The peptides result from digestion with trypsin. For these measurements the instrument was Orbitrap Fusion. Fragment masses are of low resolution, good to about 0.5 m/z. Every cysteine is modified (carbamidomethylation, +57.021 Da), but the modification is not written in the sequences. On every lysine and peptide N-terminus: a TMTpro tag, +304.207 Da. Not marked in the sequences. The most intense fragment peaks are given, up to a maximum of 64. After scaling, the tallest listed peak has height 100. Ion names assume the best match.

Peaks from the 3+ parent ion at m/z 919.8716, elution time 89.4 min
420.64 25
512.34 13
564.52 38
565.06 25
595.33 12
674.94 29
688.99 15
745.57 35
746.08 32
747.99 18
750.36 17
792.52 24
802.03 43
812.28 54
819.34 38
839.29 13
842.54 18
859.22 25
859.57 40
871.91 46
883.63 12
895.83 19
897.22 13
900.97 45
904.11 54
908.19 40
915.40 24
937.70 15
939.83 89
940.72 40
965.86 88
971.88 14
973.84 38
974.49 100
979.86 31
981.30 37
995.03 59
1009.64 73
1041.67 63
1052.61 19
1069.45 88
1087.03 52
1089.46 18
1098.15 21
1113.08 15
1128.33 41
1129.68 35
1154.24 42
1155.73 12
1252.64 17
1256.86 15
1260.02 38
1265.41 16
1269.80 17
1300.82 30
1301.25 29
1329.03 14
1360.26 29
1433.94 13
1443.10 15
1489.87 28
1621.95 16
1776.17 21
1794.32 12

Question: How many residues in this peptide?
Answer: The peptide is 16 residues long.

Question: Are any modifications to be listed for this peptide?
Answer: No reportable modification.

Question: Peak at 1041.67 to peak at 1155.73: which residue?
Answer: A difference of 114.06 is observed; it matches asparagine (N), residue mass 114.04.

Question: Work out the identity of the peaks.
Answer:
y(4)^2 or b(1): 420.64
y(2): 564.52
b(7)^2: 688.99
b(8)^2: 745.57
y(10)^2: 747.99
b(9)^2: 802.03
b(10)^2: 859.22
y(13)^2: 897.22
a(3): 937.70
b(3): 965.86
y(6): 1041.67
y(14)^2: 1113.08
b(15)^2: 1154.24
y(7): 1155.73
b(8): 1489.87
y(13)-NH3: 1776.17

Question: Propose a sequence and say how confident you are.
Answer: DLKPSNLLLNTTCDLK
Probability: 0.95

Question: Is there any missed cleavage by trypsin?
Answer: None.

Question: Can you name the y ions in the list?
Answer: y2, y6, y7, y10, y13 and y14.